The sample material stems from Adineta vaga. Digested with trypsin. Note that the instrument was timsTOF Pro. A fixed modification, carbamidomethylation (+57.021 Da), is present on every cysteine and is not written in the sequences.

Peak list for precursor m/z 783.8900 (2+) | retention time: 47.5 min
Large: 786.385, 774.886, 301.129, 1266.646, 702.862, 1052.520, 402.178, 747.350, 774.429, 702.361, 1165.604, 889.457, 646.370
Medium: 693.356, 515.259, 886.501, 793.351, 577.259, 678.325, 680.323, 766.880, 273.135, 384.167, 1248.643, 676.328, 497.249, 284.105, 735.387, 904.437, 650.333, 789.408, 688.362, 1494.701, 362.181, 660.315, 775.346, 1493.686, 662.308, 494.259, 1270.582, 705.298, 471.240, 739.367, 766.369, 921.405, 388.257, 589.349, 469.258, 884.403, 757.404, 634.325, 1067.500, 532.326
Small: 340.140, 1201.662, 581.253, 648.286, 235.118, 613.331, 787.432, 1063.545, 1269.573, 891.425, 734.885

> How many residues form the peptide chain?
13 residues.

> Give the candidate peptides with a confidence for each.
YHTLYDQGGLMLR
Chance of being right: 0.99

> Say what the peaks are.
273.135 is a2, 301.129 is b2, 384.167 is b3-H2O, 402.178 is b3, 497.249 is b4-H2O, 515.259 is b4, 532.326 is y4, 589.349 is y5, 646.370 is y6, 650.333 is a5, 660.315 is b5-H2O, 678.325 is b5, 693.356 is y12-H2O 2+, 702.361 is y12 2+, 702.862 is y12 2+ isotope, 757.404 is y7-NH3, 774.429 is y7, 774.886 is prec-H2O 2+, 775.346 is b6-H2O, 793.351 is b6, 889.457 is y8, 921.405 is b7, 1052.520 is y9, 1165.604 is y10, 1248.643 is y11-H2O, 1266.646 is y11